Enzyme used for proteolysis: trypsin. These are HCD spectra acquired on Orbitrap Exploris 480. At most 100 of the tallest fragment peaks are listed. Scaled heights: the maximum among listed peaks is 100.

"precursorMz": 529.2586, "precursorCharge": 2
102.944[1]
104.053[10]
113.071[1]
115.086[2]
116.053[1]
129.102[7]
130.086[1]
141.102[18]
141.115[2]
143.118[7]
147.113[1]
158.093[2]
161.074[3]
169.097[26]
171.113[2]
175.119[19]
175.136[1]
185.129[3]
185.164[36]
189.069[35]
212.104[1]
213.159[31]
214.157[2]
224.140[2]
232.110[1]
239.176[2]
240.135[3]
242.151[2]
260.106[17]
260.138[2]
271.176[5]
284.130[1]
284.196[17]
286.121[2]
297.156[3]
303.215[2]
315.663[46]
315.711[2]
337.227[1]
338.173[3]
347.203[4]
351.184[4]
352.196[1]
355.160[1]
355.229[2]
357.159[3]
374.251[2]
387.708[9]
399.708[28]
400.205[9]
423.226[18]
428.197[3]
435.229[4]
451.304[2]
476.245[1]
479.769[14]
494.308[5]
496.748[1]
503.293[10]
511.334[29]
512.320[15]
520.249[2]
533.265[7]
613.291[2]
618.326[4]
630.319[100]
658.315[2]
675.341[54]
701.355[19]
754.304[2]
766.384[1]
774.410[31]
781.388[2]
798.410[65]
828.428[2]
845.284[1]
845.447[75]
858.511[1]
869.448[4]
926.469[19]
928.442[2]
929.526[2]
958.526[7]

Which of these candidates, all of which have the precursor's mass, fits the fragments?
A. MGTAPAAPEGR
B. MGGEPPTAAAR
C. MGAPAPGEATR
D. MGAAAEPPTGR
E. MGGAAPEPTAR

C.

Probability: 0.99
Matched peaks: 175.119 = y1+; 347.203 = y3+; 476.245 = y4+; 533.265 = y5+; 630.319 = y6+; 315.663 = y6++; 701.355 = y7+; 351.184 = y7++; 798.410 = y8+; 399.708 = y8++; 869.448 = y9+; 435.229 = y9++; 926.469 = y10+; 189.069 = b2+; 260.106 = b3+; 357.159 = b4+; 428.197 = b5+; 158.093 = y1-NH3+; 613.291 = y6-NH3+; 781.388 = y8-NH3+; 161.074 = a2+; 232.110 = a3+; 520.249 = precursor-H2O++; 141.102 = int AP-CO; 169.097 = int AP; 240.135 = int APA; 297.156 = int GAPA; 355.160 = int APGE; 104.053 = Imm-M
Probably mixed in: VLAVGDEAKR, charge 2, m/z 529.30; its peaks: 213.159 = b2+; 284.196 = b3+; 303.215 = y2+; 374.251 = y3+; 503.293 = y4+; 675.341 = y6+; 774.410 = y7+; 845.447 = y8+; 958.526 = y9+